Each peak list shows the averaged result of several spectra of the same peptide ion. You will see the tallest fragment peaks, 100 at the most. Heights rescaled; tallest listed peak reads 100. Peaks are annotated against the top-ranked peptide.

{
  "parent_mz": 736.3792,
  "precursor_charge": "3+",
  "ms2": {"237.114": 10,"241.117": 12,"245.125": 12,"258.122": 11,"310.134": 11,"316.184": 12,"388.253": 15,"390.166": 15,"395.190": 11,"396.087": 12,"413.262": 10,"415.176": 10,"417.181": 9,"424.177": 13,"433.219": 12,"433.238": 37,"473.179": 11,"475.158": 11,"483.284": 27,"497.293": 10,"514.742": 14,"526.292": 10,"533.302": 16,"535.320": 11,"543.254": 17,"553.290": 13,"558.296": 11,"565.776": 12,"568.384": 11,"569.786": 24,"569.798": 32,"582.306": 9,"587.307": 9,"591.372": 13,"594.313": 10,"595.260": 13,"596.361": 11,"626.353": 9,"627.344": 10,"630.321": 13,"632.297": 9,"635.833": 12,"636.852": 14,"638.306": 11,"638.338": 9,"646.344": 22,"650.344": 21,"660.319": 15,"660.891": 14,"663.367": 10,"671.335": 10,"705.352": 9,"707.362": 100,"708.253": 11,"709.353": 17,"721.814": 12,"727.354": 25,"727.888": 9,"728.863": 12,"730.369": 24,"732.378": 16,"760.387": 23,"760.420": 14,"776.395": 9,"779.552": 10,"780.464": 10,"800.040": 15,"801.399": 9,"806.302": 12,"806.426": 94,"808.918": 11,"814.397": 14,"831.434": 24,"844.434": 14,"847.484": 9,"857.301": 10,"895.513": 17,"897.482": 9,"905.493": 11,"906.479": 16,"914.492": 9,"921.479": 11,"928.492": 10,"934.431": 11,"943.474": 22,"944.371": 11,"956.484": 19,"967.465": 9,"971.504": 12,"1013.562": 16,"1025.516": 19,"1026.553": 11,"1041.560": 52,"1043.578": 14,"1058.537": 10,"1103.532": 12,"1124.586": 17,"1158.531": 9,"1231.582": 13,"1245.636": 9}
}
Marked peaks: y(4) = 388.253 | y(5) +F = 535.320 | y(6) +D = 650.344 | y(7) +G = 707.362 | y(8) +V = 806.426 | y(9) +V = 905.493 | y(11)²⁺ +EA = 553.290 | b(5) = 483.284 | b(6) +L = 596.361 | b(11) = 1231.582 | y(18)-NH3²⁺ = 967.465 | precursor-H2O³⁺ = 730.369 | LDED internal = 473.179
Leading candidate: AANILLDEDFEAVVGDFGLAK - 0.99
PTMs: none
Formula: C100H155N23O33
Calculated mass: 2206.1158 Da
Intensity explained: 23%
Bond coverage: 10 of 20
Order taken from the database: A1-L5, D7-F10, G18-K21

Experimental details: The sample analysed here came from Zea mays. Fragmentation: CID.